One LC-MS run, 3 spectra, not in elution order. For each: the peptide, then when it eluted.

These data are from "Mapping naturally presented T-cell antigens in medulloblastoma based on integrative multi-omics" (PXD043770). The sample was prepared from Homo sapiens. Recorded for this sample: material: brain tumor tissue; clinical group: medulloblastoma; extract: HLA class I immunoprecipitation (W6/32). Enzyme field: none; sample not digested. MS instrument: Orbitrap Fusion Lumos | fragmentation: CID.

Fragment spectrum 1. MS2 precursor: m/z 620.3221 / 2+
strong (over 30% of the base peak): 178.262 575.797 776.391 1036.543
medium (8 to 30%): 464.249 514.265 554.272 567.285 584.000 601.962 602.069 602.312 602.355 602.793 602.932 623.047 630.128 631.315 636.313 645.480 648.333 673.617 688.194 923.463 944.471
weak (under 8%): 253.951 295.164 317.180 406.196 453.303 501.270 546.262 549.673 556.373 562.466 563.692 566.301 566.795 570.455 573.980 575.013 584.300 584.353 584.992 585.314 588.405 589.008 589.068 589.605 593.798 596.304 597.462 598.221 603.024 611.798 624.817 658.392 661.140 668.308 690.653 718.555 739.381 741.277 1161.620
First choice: TDGKVFQFLNA [99%]
Peaks accounted for:
* 317.180 = y3
* 464.249 = y4
* 501.270 = b5
* 566.795 = b10-H2O++
* 567.285 = b10-NH3++
* 575.797 = b10++
* 648.333 = b6
* 739.381 = y6
* 776.391 = b7
* 923.463 = b8
* 1036.543 = b9
Recorded at 65.6 min

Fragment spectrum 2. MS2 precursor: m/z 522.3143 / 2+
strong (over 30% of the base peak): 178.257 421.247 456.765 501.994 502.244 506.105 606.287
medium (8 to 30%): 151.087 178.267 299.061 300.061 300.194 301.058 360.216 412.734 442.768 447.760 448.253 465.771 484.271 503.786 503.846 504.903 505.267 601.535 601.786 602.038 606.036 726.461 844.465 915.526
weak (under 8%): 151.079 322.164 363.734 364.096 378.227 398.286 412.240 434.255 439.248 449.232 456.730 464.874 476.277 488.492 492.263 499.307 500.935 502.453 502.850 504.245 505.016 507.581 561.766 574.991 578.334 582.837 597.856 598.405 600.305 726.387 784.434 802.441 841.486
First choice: KIRTVQDAL [99%]
Peaks accounted for:
* 363.734 = b6++
* 398.286 = b3
* 412.240 = b7-H2O++
* 412.734 = b7-NH3++
* 421.247 = b7++
* 447.760 = b8-H2O++
* 448.253 = b8-NH3++
* 456.765 = b8++
* 598.405 = b5
* 726.461 = b6
* 784.434 = y7-H2O
* 802.441 = y7
* 841.486 = b7
* 915.526 = y8
Recorded at 31.4 min

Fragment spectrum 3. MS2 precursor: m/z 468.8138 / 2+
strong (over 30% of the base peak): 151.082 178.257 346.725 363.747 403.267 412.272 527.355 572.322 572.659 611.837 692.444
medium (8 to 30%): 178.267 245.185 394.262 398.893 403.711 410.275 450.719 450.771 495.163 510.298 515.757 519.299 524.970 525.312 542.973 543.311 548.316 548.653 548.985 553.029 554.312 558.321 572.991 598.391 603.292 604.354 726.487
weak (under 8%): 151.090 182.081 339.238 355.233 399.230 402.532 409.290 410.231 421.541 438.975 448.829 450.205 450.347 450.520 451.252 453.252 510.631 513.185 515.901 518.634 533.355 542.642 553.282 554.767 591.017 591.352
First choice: IPKAPGKII [99%]
Peaks accounted for:
* 245.185 = y2
* 339.238 = b3
* 346.725 = b7++
* 355.233 = y7-NH3++
* 363.747 = y7++
* 394.262 = b8-H2O++
* 403.267 = b8++
* 410.275 = b4
* 412.272 = y8++
* 527.355 = y5
* 598.391 = y6
* 692.444 = b7
* 726.487 = y7
Recorded at 36.6 min